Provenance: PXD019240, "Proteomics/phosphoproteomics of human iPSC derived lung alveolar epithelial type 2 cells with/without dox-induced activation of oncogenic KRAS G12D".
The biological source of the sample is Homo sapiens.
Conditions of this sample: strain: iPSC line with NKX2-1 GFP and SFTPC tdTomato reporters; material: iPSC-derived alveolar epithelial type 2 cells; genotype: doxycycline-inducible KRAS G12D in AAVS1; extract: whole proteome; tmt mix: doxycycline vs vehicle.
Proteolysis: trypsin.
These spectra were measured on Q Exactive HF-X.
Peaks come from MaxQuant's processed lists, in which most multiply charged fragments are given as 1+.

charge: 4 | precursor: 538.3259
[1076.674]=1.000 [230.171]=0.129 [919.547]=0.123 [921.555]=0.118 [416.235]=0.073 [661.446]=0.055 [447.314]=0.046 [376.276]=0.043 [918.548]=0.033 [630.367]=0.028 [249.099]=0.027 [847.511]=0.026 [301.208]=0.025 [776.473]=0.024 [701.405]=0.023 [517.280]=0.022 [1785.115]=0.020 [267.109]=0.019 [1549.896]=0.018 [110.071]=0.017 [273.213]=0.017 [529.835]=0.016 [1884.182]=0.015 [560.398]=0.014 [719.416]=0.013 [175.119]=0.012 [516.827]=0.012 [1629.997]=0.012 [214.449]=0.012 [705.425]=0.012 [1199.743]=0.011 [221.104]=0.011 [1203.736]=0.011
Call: EHVK(tmt)EVQQLQGK(tmt)IR
Match confidence: good, 85%
Close rivals: other [speculative, 15%]
Modified residues: a TMT 6/10/11-plex tag on K4 and a TMT 6/10/11-plex tag on K12 | Precursor error: +0.4 ppm | Explained intensity: 13% | Bond coverage: 4 of 13 | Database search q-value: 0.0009 | Protein match: Ribosome-binding protein 1 (RRBP1, Q9P2E9) | Location: 768-781 | Measured neutral mass: 2149.274 Da
Identified fragments: y1+ = 175.119 | y8+ = 1199.743 | y11+ = 1785.115 | y12+ = 1884.182 | b2+ = 267.109 | b2-H2O+ = 249.099 | b4-H2O+ = 705.425 | imm H = 110.071 | tag ion = 230.171